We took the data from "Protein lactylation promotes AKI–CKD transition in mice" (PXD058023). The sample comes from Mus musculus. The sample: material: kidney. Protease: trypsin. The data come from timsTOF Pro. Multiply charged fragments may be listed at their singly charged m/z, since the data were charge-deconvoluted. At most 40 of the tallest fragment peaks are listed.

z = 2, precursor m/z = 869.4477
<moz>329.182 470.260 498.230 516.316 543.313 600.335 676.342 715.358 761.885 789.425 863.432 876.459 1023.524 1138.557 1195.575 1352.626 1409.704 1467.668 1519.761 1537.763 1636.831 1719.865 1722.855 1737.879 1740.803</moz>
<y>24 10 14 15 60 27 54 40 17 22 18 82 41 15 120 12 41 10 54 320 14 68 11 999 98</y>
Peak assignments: 516.316 is y4; 676.342 is y5; 789.425 is y6; 876.459 is y7; 1023.524 is y8; 1138.557 is y9; 1195.575 is y10; 1409.704 is y11; 1537.763 is y12; 1636.831 is y13; 329.182 is b3; 543.313 is b4; 600.335 is b5; 715.358 is b6; 1519.761 is y12-H2O; 1737.879 is prec
Interpretation: TVQK(hib)GDFSLC(cam)EVLR (high, 90%)
Mods: hydroxyisobutyrylation on K4 and carbamidomethylation on C10
Calculated monoisotopic mass: 1736.8767 Da
Share of listed intensity explained: 88%
Bonds covered: 10 of 13
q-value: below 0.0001
Observed mass: 1736.881 Da
Order taken from the database: E11-R14